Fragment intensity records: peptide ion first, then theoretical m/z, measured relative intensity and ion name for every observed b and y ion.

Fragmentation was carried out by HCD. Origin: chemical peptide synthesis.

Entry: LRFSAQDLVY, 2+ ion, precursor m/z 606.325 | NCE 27
182.081(270) y1; 270.192(20) b2; 281.150(230) y2; 352.198(20) b6^2; 409.711(280) b7^2
466.253(210) b8^2; 504.293(10) b4; 515.788(50) b9^2; 575.330(30) b5; 703.389(70) b6
818.416(710) b7; 931.500(1000) b8; 1030.568(310) b9

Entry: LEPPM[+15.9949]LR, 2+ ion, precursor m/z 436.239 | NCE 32
175.119(130) y1; 243.134(230) b2; 266.649(220) y4^2; 288.203(30) y2; 315.176(1000) y5^2
435.238(40) y3; 532.291(510) y4; 629.344(690) y5; 758.387(20) y6

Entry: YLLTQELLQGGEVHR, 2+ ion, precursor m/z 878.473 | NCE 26
175.119(290) y1; 277.155(710) b2; 312.178(260) y2; 390.239(140) b3; 491.286(180) b4
597.310(160) y5; 654.332(1000) y6; 683.857(670) y12^2; 740.399(830) y13^2; 748.388(270) b6
782.390(820) y7; 796.941(140) y14^2; 861.472(230) b7; 895.474(820) y8; 974.556(140) b8
1008.559(550) y9; 1102.614(140) b9; 1137.601(520) y10; 1265.660(420) y11; 1366.707(650) y12
1479.791(140) y13

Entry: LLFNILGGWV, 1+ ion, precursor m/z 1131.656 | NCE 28
227.175(179) b2; 374.244(589) b3; 488.287(558) b4; 601.371(610) b5; 714.455(221) b6
758.420(684) y7; 1014.577(1000) b9

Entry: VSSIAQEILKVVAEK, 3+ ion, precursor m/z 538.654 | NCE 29
147.113(50) y1; 187.108(210) b2; 274.140(10) b3; 276.155(30) y2; 347.193(60) y3
446.261(30) y4; 514.821(20) y9^2; 545.329(40) y5; 578.850(100) y10^2; 614.369(680) y11^2
670.911(290) y12^2; 673.424(40) y6; 714.427(910) y13^2; 757.943(1000) y14^2; 786.508(60) y7
899.592(50) y8; 1028.635(60) y9; 1156.694(30) y10; 1168.694(10) b11; 1227.731(30) y11

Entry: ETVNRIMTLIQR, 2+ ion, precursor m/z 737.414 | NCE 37
175.119(1000) y1; 231.098(190) b2; 303.178(140) y2; 330.166(40) b3; 416.262(130) y3
515.813(80) y8^2; 529.346(150) y4; 572.835(40) y9^2; 600.310(170) b5; 622.369(70) y10^2
630.393(280) y5; 672.893(380) y11^2; 713.394(80) b6; 761.434(650) y6; 844.435(130) b7
874.518(610) y7; 945.482(240) b8; 1058.566(450) b9; 1144.662(120) y9; 1171.650(270) b10
1299.709(180) b11

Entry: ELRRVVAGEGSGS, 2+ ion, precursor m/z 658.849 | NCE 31
106.050(33) y1; 163.071(82) y2; 250.103(33) y3; 307.125(49) y4; 377.240(16) b6^2
399.235(33) b3; 412.759(49) b7^2; 436.167(16) y5; 441.269(49) b8^2; 493.189(49) y6
505.791(426) b9^2; 534.301(33) b10^2; 537.786(33) y11^2; 555.336(33) b4; 564.226(82) y7
577.817(82) b11^2; 594.328(1000) y12^2; 606.328(246) b12^2; 918.464(33) y10